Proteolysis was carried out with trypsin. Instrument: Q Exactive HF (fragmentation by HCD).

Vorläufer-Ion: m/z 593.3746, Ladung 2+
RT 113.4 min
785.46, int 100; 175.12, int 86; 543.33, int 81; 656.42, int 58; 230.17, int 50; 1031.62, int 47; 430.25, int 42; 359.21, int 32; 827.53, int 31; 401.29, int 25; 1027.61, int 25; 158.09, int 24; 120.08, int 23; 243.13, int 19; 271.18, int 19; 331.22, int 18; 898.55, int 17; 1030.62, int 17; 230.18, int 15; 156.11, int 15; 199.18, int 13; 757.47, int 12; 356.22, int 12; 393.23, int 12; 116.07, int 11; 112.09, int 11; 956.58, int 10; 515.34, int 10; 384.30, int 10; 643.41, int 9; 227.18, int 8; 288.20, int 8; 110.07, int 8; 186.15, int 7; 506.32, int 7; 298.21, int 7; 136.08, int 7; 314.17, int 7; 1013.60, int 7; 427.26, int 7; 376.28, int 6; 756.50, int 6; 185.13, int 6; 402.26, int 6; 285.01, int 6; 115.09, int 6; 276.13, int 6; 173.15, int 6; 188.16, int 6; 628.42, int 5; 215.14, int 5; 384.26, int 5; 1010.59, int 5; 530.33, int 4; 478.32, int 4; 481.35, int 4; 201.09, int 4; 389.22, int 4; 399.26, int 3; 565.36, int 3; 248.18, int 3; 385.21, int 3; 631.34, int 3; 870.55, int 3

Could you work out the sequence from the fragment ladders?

Precursor record: m/z 593.3746 | charge 2+ | neutral mass 1184.735 Da.

We read the y series from the C-terminus, starting from water plus a proton (19.018):
y1 175.12: +156.10 = R
y2 288.20: +113.08 = L/I
y3 401.29: +113.09 = L/I
y4 530.33: +129.04 = E
y5 643.41: +113.08 = L/I
y6 756.50: +113.09 = L/I
y7 827.53: +71.03 = A
Whole peptide (MH+) minus the last y ion: 358.21 = E with the terminal +229.16

Stepping through the b ions from the N-terminus, beginning from a proton (1.007):
b1 359.21: +358.20 = E with the terminal +229.16
b2 430.25: +71.04 = A
b3 543.33: +113.08 = L/I
b4 656.42: +113.09 = L/I
b5 785.46: +129.04 = E
b6 898.55: +113.09 = L/I
Remaining mass between the last b ion and MH+ - H2O: 269.18 = tentatively L/I + R, order unknown

Peptide matched to the spectrum: [TMT6plex]-EALLELLR, computed mass 1184.733 Da. The steps do not tell L from I, so the letters chosen there are not shown by the ladders.

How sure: 99%
Annotated peaks: 175.12 = y1; 288.20 = y2; 401.29 = y3; 530.33 = y4; 643.41 = y5; 756.50 = y6; 827.53 = y7; 359.21 = b1; 430.25 = b2; 543.33 = b3; 656.42 = b4; 785.46 = b5; 898.55 = b6; 158.09 = y1-NH3; 271.18 = y2-NH3; 384.26 = y3-NH3; 331.22 = a1; 402.26 = a2; 515.34 = a3; 628.42 = a4; 757.47 = a5; 870.55 = a6; 185.13 = internal AL; 199.18 = internal LL-CO; 215.14 = internal LE-CO; 227.18 = internal LL; 243.13 = internal LE; 298.21 = internal ALL; 356.22 = internal LLE; 427.26 = internal ALLE; 112.09 = imm R-NH3; 230.17 = cleaved tag